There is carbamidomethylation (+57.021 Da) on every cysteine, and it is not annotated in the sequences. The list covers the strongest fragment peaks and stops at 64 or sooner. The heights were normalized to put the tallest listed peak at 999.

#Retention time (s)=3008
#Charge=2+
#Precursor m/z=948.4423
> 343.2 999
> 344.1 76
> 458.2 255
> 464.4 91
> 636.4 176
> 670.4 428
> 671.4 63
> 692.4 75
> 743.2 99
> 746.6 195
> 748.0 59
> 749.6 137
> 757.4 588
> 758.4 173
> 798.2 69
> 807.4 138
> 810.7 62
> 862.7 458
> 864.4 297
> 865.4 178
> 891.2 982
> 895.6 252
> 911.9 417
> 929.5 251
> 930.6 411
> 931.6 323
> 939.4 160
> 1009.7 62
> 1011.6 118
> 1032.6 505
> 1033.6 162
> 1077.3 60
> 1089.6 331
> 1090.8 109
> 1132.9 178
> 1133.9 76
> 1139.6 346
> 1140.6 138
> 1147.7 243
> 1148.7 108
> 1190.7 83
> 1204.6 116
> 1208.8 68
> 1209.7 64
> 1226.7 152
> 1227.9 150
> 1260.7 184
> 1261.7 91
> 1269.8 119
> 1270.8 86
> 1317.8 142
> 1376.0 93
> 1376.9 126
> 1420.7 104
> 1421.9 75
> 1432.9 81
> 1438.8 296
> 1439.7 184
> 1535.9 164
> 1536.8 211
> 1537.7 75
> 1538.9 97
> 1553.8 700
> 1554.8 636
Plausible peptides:
1. QAEEPDGPDSISSWHLK (highly likely)
Modifications: none
Molecular formula: C82H122N22O30
Precursor error: +0.2 ppm
Explained intensity: 21%
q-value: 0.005
Neutral mass: 1894.870 Da
Residues the ladder does not order: Q1-E4, P5-D6, G7-I11, S13-K17
Identified fragments: 757.4 y6 | 670.4 y5 | 1139.6 b11 | 1438.8 y13 | 458.2 b4 | 1439.7 y13 13C | 758.4 y6 13C | 1226.7 y11 | 807.4 b8-17 | 1140.6 b11 13C | 1420.7 y13-18 | 1421.9 y13-18 13C | 1208.8 y11-18

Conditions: The protein sample was treated with trypsin for digestion. Fragments were measured at unit resolution, so match them within 0.5 m/z.